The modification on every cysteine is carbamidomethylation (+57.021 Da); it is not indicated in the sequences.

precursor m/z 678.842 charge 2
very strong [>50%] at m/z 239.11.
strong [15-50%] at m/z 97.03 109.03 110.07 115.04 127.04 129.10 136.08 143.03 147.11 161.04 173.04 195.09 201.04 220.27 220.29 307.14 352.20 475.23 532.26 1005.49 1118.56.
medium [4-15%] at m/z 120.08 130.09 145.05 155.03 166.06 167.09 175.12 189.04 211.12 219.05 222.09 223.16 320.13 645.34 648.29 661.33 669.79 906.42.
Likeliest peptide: THIVCTLGPACK
P(correct): 99%
Could also be: none
Mods: only the fixed ones
Molecular formula: C57H97N17O17S2
Theoretical neutral mass: 1355.6690 Da
Backbone bonds with an ion: 8 of 11
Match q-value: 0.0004
Taxon: Plasmodium falciparum
Neutral mass: 1355.669 Da
Assigned peaks:
m/z 110.07: Imm-H
m/z 129.10: y1-H2O
m/z 130.09: y1-NH3
m/z 147.11: y1
m/z 211.12: a2
m/z 239.11: b2
m/z 307.14: y2
m/z 352.20: b3
m/z 475.23: y4
m/z 532.26: y5
m/z 645.34: y6
m/z 906.42: y8
m/z 1005.49: y9
m/z 1118.56: y10

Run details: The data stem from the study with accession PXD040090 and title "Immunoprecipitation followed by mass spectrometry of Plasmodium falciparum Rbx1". Sample organism: Plasmodium falciparum 3D7. Sample conditions: treatment: Myc-Trap immunoprecipitation; extract: anti-Myc immunoprecipitate eluate. Peptides were produced with trypsin as the protease. The measurements used Q Exactive HF as the mass spectrometer and HCD for fragmentation.